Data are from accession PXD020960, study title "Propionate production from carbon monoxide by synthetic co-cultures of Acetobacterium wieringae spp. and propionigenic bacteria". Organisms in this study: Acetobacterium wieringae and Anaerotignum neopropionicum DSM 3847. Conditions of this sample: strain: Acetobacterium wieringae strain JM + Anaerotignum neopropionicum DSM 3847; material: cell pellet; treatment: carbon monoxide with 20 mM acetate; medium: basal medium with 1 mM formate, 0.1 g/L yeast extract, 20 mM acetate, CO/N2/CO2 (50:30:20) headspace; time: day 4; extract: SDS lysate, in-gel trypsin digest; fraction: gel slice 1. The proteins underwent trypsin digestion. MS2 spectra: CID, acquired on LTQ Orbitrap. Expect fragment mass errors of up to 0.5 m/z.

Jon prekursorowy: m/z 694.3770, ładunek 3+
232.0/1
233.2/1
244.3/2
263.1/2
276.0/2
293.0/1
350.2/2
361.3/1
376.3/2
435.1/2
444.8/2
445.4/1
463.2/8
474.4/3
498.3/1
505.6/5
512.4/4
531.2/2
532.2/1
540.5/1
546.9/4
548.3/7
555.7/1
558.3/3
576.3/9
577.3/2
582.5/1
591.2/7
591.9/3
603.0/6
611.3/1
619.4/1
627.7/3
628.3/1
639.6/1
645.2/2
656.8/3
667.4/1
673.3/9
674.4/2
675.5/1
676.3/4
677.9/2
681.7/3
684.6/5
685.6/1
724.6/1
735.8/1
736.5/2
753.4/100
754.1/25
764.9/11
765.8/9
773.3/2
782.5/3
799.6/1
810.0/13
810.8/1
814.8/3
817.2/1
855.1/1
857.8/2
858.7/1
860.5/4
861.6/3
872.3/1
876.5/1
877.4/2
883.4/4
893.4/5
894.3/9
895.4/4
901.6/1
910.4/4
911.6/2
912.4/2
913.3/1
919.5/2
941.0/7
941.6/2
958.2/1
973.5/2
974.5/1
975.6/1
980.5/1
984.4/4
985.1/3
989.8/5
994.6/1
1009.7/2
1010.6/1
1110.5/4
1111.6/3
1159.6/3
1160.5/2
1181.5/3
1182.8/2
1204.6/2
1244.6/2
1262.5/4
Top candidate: ISDM(+15.99)LPGFPLVLHGASSVPK (secure)
Mods: oxidation on M4; Elemental formula: C95H153N23O27S; Cleavages seen: 9 of 19; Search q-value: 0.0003; Observed mass: 2080.109 Da; Order not fixed by the main ion series: G7-F8, P9-L12, H13-V18, P19-K20
Annotated peaks: 753.4: y15^2 | 810.0: y16^2 | 576.3: b5 | 673.3: b6 | 463.2: b4 | 941.0: y18^2 | 603.0: y12^2 | 883.4: y17^2 | 984.4: y19^2 | 782.5: y8 | 558.3: b5-18 | 244.3: y2 | 1204.6: y12 | 674.4: b6 M+1 | 577.3: b5 M+1